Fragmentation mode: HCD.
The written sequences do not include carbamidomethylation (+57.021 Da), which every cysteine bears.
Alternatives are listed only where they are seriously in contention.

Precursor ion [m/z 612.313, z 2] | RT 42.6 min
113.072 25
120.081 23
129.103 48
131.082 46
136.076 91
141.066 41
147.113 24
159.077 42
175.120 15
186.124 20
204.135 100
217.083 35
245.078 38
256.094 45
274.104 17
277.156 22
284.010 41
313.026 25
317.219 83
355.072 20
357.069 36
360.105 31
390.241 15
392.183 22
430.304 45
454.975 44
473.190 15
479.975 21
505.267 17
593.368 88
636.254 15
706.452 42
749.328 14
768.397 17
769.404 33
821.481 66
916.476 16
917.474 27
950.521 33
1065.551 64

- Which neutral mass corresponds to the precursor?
  The m/z less the proton mass (1.00728), all multiplied by 2, is 1222.611 Da.

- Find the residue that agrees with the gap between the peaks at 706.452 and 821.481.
  A gap of 115.029 fits aspartate (D), residue mass 115.027.

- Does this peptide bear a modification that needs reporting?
  No, none.

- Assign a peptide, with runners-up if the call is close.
  1) GTDEDIYLLGK [99%]

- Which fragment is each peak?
  y2: 204.135
immonium Y: 136.076
y5: 593.368
y3: 317.219
y7: 821.481
y9: 1065.551
y1-H2O: 129.103
a2: 131.082
b3-H2O: 256.094
y4: 430.304
y6: 706.452
b2: 159.077
b2-H2O: 141.066
int(DE): 245.078
int(TD): 217.083
y8: 950.521
int(DED): 360.105
y1: 147.113
int(IY): 277.156
int(DIY): 392.183
y2-H2O: 186.124
b3: 274.104
int(DIYL): 505.267
int(IYL): 390.241
int(DEDI): 473.190

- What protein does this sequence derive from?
  Beta-galactoside alpha-2,6-sialyltransferase 1 (ST6GAL1, P15907), residues 385 to 395.

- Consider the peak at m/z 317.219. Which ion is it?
  Peak at m/z 317.219, assigned y3: the last 3 residues (LGK), charge 1+.